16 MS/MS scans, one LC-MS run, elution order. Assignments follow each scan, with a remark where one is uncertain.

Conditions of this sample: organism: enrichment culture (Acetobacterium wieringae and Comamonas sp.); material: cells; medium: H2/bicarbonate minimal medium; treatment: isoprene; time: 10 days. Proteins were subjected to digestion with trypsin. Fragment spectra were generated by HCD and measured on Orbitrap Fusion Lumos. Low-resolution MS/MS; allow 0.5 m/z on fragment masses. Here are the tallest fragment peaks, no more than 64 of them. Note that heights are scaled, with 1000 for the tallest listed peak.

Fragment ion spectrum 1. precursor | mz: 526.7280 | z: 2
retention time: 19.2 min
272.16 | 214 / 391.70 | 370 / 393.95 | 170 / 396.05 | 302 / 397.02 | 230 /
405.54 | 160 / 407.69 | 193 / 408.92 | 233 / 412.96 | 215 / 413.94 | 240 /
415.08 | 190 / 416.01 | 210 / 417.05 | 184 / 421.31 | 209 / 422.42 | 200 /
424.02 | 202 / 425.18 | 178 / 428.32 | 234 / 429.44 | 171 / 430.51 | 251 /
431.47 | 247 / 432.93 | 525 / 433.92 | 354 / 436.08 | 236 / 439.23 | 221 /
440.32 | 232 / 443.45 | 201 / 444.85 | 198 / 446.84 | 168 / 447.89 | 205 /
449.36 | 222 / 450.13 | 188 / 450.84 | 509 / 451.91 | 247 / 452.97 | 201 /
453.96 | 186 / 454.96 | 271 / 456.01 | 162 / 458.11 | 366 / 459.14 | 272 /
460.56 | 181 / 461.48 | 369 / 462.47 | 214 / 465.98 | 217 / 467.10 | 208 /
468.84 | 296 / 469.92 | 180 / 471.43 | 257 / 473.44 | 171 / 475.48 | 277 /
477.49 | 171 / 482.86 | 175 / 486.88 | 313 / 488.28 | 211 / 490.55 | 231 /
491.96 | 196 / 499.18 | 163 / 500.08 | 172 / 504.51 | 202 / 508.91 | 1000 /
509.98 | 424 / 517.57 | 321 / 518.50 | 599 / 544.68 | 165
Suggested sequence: no peptide assigned

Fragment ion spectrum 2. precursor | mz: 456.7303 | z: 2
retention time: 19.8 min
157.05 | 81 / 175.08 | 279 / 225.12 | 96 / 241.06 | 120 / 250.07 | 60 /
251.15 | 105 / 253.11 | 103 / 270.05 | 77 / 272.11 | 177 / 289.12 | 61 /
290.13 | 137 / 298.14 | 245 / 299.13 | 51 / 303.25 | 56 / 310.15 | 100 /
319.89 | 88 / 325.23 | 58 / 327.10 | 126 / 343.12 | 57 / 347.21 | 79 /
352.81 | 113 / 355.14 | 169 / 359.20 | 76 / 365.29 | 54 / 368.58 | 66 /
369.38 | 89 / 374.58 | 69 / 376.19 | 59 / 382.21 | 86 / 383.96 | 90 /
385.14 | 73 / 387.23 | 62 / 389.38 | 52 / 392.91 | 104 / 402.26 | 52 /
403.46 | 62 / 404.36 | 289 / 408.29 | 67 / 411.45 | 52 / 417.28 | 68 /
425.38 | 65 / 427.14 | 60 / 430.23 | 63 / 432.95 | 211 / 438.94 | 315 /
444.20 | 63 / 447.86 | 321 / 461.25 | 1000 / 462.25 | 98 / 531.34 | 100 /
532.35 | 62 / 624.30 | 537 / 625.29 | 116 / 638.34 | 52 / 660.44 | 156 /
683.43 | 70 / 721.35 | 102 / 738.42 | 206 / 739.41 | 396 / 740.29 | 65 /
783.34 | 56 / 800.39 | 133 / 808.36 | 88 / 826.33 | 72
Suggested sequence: APSVPGDNR
Match confidence: 40%
Matched peaks:
- y4, 461.25
- b7, 624.30
- precursor-H2O^2+, 447.86
- y3, 404.36
- y1, 175.08
- b8, 738.42
- y2-NH3, 272.11
- b4, 355.14
- b7 13C, 625.29
- b8-NH3, 721.35
- y4 13C, 462.25
- y1-H2O, 157.05
- y4-NH3, 444.20
- y3-NH3, 387.23
- y2, 289.12

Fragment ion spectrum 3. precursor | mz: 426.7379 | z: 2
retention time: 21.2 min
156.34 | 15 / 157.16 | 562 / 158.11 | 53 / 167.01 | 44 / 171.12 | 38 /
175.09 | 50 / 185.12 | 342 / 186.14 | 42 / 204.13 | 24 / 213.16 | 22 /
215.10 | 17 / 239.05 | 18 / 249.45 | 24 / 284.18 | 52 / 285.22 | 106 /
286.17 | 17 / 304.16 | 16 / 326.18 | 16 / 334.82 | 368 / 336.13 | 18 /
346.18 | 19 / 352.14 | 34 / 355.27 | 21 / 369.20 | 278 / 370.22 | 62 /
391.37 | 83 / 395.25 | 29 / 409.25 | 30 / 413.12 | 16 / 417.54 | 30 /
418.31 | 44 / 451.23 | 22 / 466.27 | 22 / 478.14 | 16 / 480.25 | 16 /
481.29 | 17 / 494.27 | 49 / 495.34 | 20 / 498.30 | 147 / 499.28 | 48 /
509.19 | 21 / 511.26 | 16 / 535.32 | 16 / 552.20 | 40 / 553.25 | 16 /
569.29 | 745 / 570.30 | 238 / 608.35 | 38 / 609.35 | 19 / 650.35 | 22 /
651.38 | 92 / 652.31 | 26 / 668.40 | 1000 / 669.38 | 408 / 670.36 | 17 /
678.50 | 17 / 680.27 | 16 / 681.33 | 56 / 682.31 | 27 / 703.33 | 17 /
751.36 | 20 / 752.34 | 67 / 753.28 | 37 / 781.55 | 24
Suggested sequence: AIVGHAER
Match confidence: 85%
Order not shown by the fragments: G4-E7
Matched peaks:
- y6, 668.40
- y5, 569.29
- a2, 157.16
- y6 13C, 669.38
- y6^2+, 334.82
- b2, 185.12
- y5 13C, 570.30
- y5^2+, 285.22
- y6-NH3, 651.38
- y7^2+, 391.37
- b3, 284.18
- y1, 175.09
- y4-H2O, 494.27
- b2-H2O, 167.01
- y5-NH3, 552.20
- y6-NH3 13C, 652.31
- y7, 781.55
- y4-H2O 13C, 495.34
- y5-NH3 13C, 553.25

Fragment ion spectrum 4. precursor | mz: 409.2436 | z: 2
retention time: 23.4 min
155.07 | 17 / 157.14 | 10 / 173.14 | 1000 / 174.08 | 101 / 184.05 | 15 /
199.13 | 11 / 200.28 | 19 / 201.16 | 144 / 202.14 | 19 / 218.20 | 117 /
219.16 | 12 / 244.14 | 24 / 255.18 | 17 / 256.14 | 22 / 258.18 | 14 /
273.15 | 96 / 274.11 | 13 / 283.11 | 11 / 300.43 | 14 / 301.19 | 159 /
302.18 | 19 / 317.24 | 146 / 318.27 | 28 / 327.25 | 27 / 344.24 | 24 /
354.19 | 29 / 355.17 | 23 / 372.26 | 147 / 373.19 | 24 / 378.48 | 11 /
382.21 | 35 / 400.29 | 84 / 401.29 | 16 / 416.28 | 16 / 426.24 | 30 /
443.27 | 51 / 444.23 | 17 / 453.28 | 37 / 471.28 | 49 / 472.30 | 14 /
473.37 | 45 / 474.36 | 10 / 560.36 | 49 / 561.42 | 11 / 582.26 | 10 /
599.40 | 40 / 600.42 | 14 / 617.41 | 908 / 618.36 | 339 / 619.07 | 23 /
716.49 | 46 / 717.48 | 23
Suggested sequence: TVGSGVVAK
Match confidence: 95%
Order not shown by the fragments: G5-V6, A8-K9
Matched peaks:
- a2, 173.14
- y7, 617.41
- y7 13C, 618.36
- y3, 317.24
- b2, 201.16
- y2, 218.20
- precursor-H2O^2+, 400.29
- y6, 560.36
- y8, 716.49
- y5, 473.37
- y7-H2O, 599.40
- b4-H2O, 327.25
- y8 13C, 717.48
- y6 13C, 561.42
- y5 13C, 474.36

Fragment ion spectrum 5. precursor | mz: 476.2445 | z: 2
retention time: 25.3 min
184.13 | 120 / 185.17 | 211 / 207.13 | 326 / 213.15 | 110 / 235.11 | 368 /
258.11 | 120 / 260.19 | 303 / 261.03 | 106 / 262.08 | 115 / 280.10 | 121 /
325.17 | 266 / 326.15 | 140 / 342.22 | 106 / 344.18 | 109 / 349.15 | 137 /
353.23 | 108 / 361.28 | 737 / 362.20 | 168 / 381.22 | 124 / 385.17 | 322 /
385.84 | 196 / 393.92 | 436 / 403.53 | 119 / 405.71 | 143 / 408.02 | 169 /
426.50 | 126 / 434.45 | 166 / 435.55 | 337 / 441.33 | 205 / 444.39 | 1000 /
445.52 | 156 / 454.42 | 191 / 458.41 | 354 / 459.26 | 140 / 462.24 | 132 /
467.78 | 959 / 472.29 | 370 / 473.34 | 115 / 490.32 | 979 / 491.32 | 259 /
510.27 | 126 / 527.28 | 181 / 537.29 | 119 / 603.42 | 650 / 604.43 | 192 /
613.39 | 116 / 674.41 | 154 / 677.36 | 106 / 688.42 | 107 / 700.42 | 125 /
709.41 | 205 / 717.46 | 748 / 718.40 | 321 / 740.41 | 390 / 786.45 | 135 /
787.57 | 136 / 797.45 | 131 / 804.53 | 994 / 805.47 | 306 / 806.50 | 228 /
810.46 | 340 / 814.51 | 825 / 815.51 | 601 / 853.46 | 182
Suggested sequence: M(+15.99)SNIETIK
Match confidence: 98%
Order not shown by the fragments: I7-K8
Matched peaks:
- y7, 804.53
- y4, 490.32
- y6, 717.46
- y3, 361.28
- y5, 603.42
- b2, 235.11
- a2, 207.13
- y6 13C, 718.40
- y2, 260.19
- y4 13C, 491.32
- y5 13C, 604.43
- y3 13C, 362.20
- b6-H2O, 674.41
- b3, 349.15
- y7-H2O, 786.45
- b4, 462.24
- y6-NH3, 700.42

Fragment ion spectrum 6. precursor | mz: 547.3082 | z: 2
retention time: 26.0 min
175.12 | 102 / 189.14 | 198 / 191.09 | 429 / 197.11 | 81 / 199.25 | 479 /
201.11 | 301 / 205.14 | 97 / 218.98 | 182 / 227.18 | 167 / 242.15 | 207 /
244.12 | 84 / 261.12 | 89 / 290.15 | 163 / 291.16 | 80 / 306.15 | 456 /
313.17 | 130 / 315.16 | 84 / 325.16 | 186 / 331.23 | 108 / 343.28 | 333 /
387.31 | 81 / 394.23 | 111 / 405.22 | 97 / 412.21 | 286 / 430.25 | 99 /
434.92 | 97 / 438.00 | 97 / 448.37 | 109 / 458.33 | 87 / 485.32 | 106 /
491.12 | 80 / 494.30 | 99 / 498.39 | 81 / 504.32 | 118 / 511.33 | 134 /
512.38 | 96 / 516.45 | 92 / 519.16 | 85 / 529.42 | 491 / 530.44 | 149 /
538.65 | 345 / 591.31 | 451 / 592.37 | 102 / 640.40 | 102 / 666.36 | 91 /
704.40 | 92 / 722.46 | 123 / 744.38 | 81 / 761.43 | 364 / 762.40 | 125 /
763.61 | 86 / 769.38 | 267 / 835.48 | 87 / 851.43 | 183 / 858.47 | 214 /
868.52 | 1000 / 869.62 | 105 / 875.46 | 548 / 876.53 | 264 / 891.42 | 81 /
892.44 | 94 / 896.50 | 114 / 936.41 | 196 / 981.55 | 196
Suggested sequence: not identified

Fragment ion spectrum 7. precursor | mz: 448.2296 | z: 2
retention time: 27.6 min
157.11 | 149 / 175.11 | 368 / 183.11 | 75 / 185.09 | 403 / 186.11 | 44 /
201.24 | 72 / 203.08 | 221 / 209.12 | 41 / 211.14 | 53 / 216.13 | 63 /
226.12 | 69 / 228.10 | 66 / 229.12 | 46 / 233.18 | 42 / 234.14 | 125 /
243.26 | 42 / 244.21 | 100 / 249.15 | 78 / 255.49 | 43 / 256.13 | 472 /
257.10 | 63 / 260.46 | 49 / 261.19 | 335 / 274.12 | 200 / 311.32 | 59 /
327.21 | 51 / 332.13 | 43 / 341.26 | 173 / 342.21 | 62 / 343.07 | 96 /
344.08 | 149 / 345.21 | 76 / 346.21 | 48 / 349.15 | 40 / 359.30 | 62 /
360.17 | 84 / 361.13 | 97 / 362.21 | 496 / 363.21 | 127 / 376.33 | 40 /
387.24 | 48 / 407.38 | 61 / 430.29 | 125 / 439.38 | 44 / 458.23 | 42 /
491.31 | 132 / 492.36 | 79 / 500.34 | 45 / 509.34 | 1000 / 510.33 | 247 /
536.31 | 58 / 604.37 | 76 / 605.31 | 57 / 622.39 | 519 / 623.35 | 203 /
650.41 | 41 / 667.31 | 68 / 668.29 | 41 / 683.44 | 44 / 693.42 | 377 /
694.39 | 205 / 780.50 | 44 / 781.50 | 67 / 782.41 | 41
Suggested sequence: DSAIFTNK
Match confidence: 95%
Order not shown by the fragments: N7-K8
Matched peaks:
- y4, 509.34
- y5, 622.39
- y3, 362.21
- b3-H2O, 256.13
- b2-H2O, 185.09
- y6, 693.42
- a2, 175.11
- y2, 261.19
- y4 13C, 510.33
- b2, 203.08
- y6 13C, 694.39
- y5 13C, 623.35
- b3, 274.12
- y4-H2O, 491.31
- y3 13C, 363.21
- y2-NH3, 244.21
- y5-H2O, 604.37
- b4, 387.24
- y7, 780.50
- y2-H2O, 243.26

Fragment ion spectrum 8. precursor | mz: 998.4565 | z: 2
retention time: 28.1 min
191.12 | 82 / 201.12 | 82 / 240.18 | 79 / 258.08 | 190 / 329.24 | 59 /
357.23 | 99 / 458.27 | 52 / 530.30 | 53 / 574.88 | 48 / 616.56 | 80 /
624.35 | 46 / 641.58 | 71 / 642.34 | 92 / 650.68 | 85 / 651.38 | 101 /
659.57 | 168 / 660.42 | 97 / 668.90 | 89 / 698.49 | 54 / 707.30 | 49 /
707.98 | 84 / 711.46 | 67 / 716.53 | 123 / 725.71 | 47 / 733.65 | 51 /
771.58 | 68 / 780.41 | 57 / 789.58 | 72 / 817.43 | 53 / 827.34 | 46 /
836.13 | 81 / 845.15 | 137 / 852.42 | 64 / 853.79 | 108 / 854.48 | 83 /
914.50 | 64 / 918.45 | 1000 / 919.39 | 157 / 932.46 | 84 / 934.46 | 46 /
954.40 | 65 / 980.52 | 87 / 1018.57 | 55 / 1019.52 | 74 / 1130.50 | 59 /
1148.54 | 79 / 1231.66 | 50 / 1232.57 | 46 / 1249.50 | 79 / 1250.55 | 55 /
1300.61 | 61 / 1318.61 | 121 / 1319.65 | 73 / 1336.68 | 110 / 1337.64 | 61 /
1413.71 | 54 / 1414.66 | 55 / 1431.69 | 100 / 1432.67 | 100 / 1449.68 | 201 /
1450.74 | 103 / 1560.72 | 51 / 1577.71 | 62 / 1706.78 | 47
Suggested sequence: EKASNEGTDSETSIQEVTA
Match confidence: 99%
Order not shown by the fragments: E1-K2, S4-E6, T18-A19
Matched peaks:
- b14, 1449.68
- b2, 258.08
- b6, 659.57
- b7, 716.53
- b13-H2O, 1318.61
- b13, 1336.68
- b14 13C, 1450.74
- b14-NH3, 1432.67
- b14-H2O, 1431.69
- b6-NH3, 642.34
- b13^2+, 668.90
- b9, 932.46
- y2, 191.12
- b2-H2O, 240.18
- b12, 1249.50
- b11, 1148.54
- b10, 1019.52
- b9-H2O, 914.50
- b15, 1577.71
- b3, 329.24
- b11-H2O, 1130.50
- b12 13C, 1250.55
- b7-H2O, 698.49
- b8, 817.43
- b15-NH3, 1560.72
- b12-H2O, 1231.66
- b16, 1706.78

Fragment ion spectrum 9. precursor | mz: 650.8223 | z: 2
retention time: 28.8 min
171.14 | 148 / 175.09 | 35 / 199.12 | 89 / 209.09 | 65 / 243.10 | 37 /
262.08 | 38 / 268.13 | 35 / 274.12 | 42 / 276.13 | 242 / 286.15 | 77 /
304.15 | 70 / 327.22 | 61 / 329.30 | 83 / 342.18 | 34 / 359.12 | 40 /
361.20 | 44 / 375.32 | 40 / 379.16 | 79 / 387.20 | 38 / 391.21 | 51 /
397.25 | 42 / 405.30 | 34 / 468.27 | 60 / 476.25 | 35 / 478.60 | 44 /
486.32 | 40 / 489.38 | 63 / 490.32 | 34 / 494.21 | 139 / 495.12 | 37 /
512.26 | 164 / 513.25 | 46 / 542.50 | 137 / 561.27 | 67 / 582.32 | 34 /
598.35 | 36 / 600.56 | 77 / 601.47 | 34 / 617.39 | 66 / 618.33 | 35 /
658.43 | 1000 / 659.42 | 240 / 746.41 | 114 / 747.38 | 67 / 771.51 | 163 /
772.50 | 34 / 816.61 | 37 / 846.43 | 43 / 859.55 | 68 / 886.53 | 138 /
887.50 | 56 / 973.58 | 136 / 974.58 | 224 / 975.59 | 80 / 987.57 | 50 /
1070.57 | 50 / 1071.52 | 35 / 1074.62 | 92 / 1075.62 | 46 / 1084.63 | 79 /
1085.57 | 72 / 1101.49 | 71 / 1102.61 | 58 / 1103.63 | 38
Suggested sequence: EPSTDIPAVDTR
Match confidence: 99%
Order not shown by the fragments: E1-P2
Matched peaks:
- y6, 658.43
- y2, 276.13
- y6 13C, 659.42
- b5-H2O, 512.26
- y7, 771.51
- y9^2+, 494.21
- y8, 886.53
- y10, 1074.62
- a2, 199.12
- a3, 286.15
- y5, 561.27
- b2-H2O, 209.09
- y8 13C, 887.50
- y3, 391.21
- y9, 987.57
- y10 13C, 1075.62
- b4-H2O, 397.25
- a4, 387.20
- y1, 175.09
- y4, 490.32
- y7 13C, 772.50

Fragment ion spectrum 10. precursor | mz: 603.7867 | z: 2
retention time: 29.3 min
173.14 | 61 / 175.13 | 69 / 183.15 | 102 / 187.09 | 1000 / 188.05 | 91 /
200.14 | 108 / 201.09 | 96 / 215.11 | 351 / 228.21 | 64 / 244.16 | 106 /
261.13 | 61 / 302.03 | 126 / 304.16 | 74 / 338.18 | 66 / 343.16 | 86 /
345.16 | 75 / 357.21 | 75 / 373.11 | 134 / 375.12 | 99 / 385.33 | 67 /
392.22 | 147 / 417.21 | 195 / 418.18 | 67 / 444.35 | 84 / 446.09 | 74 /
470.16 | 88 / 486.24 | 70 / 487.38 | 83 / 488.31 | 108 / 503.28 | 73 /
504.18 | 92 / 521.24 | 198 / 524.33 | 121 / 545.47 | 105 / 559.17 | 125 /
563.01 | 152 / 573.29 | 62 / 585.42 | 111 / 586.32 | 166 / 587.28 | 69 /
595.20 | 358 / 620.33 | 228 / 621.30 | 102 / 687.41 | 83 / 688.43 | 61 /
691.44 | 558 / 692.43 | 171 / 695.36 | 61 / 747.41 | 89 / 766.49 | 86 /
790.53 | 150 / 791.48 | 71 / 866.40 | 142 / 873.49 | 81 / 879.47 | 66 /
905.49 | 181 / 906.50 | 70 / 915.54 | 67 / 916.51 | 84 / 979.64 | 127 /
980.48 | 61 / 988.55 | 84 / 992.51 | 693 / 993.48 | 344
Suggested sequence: DVSDVAVENMK
Match confidence: 95%
Order not shown by the fragments: D1-V2, N9-K11
Matched peaks:
- a2, 187.09
- y9, 992.51
- y6, 691.44
- precursor-H2O^2+, 595.20
- b2, 215.11
- y9 13C, 993.48
- y5, 620.33
- y4, 521.24
- b4, 417.21
- y8, 905.49
- y6 13C, 692.43
- y7, 790.53
- y3, 392.22
- y5 13C, 621.30
- y4-H2O, 503.28
- y7 13C, 791.48
- y8 13C, 906.50
- b6, 587.28
- b4 13C, 418.18
- y2-NH3, 261.13

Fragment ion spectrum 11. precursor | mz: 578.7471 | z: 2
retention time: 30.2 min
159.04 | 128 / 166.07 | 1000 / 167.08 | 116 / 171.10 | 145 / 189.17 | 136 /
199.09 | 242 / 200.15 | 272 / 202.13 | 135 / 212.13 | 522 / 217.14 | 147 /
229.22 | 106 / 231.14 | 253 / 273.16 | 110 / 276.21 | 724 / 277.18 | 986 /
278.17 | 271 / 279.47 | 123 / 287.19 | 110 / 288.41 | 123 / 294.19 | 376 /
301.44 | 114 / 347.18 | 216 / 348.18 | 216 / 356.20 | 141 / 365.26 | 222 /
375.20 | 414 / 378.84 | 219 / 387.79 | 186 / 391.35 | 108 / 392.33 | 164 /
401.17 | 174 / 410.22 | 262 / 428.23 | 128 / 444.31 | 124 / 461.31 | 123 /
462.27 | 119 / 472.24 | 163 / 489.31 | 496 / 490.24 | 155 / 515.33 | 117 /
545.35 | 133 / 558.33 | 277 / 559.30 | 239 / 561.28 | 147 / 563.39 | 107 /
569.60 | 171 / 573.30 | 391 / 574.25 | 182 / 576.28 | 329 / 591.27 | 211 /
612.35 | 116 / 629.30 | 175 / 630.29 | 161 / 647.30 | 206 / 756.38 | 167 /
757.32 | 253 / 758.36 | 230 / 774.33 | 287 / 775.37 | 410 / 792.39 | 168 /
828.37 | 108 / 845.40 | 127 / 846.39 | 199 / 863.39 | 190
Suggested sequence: ESPNYNSAQF
Match confidence: 85%
Order not shown by the fragments: E1-S2, P3-N4, N6-S7
Matched peaks:
- y1, 166.07
- y2-H2O, 276.21
- b7-NH3, 775.37
- b5-H2O, 573.30
- y2, 294.19
- b7-H2O, 774.33
- b4-H2O, 410.22
- b2-H2O, 199.09
- y3, 365.26
- y3-H2O, 347.18
- b5, 591.27
- b8-NH3, 846.39
- b8, 863.39
- b7, 792.39
- b2, 217.14
- a2, 189.17
- b4, 428.23
- b8-H2O, 845.40

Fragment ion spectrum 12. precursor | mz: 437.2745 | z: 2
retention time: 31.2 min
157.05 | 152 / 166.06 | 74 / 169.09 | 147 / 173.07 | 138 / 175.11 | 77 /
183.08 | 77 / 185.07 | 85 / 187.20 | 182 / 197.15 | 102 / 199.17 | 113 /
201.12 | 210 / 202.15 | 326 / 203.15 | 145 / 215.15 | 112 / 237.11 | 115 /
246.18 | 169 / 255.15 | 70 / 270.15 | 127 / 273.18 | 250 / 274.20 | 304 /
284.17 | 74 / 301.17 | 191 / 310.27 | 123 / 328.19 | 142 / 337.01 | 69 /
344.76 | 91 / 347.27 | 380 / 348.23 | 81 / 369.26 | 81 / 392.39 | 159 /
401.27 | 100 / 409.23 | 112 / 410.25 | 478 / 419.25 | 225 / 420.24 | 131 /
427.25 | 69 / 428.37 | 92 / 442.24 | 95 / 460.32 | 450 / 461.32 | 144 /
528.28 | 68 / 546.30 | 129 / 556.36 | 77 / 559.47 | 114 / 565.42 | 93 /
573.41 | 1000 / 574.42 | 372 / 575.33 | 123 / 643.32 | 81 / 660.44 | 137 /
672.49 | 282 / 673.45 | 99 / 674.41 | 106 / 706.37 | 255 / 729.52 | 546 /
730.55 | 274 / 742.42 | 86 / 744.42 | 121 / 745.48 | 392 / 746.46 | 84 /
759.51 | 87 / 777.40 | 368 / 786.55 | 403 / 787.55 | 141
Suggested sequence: SGGVLLTVK
Match confidence: 98%
Order not shown by the fragments: V8-K9
Matched peaks:
- y5, 573.41
- y7, 729.52
- y4, 460.32
- y8, 786.55
- y3, 347.27
- y5 13C, 574.42
- b3, 202.15
- y6, 672.49
- y7 13C, 730.55
- b4, 301.17
- y2, 246.18
- y4 13C, 461.32
- y8 13C, 787.55
- y6 13C, 673.45
- precursor-H2O^2+, 428.37
- y5-NH3, 556.36
- b4-NH3, 284.17
- y6^2+, 337.01

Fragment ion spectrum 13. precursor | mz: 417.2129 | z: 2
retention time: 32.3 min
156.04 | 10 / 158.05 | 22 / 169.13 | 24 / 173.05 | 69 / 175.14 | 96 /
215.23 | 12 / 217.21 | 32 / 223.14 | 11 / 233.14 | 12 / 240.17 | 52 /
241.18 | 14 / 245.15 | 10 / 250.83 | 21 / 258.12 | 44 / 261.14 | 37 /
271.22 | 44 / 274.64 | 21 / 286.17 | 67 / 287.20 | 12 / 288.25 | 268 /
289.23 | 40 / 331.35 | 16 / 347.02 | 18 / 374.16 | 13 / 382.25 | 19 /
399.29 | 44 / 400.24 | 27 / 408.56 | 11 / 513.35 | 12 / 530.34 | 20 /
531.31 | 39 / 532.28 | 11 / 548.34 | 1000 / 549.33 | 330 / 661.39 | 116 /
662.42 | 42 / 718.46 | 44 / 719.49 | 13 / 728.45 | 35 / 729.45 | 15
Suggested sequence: DGLMELR
Match confidence: 75%
Matched peaks:
- y4, 548.34
- y4 13C, 549.33
- y2, 288.25
- y5, 661.39
- y1, 175.14
- b2, 173.05
- b3, 286.17
- y6, 718.46
- y2-NH3, 271.22
- a3, 258.12
- y5 13C, 662.42
- y4-NH3, 531.31
- y1-NH3, 158.05
- y4^2+, 274.64
- y6 13C, 719.49
- y4-NH3 13C, 532.28

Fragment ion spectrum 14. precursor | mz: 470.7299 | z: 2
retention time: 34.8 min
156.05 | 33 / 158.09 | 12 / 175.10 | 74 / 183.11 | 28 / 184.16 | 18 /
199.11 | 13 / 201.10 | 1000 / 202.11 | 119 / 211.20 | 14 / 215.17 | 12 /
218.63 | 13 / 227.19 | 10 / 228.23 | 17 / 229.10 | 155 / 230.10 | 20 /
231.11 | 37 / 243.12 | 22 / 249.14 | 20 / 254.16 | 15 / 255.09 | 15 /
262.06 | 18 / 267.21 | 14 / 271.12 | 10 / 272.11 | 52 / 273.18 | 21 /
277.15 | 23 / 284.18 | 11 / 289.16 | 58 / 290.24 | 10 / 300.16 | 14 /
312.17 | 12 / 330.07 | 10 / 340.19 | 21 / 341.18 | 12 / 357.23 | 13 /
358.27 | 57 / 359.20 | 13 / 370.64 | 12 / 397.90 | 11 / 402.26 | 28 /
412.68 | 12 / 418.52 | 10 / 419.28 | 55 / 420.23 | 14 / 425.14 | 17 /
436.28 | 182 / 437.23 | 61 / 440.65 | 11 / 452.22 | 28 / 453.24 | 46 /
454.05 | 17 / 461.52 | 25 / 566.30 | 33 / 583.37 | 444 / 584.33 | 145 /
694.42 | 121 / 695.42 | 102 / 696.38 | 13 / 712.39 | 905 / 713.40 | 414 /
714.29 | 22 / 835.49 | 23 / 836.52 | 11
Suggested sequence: DIEFFNR
Match confidence: 90%
Order not shown by the fragments: D1-I2
Matched peaks:
- a2, 201.10
- y5, 712.39
- y4, 583.37
- y5 13C, 713.40
- y3, 436.28
- b2, 229.10
- y4 13C, 584.33
- y5-H2O, 694.42
- y1, 175.10
- y3 13C, 437.23
- y2, 289.16
- b3, 358.27
- y3-NH3, 419.28
- y2-NH3, 272.11
- y4-NH3, 566.30
- b3-H2O, 340.19
- y3-NH3 13C, 420.23
- b3 13C, 359.20

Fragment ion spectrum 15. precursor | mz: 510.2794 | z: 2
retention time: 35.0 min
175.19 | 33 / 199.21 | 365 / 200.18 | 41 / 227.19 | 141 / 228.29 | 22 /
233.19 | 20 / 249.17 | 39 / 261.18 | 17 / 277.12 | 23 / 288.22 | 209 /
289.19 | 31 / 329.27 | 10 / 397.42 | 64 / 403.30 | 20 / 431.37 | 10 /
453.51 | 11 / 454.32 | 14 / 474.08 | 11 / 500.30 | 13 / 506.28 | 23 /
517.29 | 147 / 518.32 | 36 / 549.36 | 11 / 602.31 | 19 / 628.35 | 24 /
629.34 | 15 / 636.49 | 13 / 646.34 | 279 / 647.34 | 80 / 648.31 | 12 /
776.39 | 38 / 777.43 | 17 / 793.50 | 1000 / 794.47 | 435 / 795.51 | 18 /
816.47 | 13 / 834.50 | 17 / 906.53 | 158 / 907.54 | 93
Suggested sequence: LLFENDLR
Match confidence: 99%
Order not shown by the fragments: none
Matched peaks:
- y6, 793.50
- y6 13C, 794.47
- a2, 199.21
- y5, 646.34
- y2, 288.22
- y7, 906.53
- y4, 517.29
- b2, 227.19
- y7 13C, 907.54
- y5 13C, 647.34
- y6^2+, 397.42
- y6-NH3, 776.39
- y4 13C, 518.32
- y1, 175.19
- y5-H2O, 628.35
- y3, 403.30
- y6-NH3 13C, 777.43

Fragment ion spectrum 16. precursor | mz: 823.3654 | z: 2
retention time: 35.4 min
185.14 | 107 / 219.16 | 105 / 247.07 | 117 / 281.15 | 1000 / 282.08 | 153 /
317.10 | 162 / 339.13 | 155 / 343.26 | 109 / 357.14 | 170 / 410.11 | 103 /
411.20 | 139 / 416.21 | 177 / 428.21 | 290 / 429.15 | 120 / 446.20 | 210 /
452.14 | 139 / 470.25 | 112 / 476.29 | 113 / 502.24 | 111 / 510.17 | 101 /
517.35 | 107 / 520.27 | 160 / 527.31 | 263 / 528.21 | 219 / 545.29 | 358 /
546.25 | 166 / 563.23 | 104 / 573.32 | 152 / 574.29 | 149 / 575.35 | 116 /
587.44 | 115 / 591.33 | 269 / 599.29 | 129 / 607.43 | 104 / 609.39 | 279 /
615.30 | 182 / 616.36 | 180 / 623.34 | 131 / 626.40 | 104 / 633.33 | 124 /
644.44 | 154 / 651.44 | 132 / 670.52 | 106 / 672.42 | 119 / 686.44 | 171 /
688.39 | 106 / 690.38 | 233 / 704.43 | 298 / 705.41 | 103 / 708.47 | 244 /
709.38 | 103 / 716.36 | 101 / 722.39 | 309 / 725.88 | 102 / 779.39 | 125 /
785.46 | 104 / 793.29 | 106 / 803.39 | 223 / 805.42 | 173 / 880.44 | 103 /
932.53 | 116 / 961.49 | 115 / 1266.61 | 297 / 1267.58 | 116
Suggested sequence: IDGTTYAVENSDVFD
Match confidence: 85%
Order not shown by the fragments: I1-Y6, V8-D12, F14-D15
Matched peaks:
- y2, 281.15
- b7, 722.39
- b7-H2O, 704.43
- b12, 1266.61
- b8-H2O, 803.39
- b6, 651.44
- a6, 623.34
- b6-H2O, 633.33
- b9-H2O, 932.53
- b12 13C, 1267.58
- b5-H2O, 470.25
- b7-H2O 13C, 705.41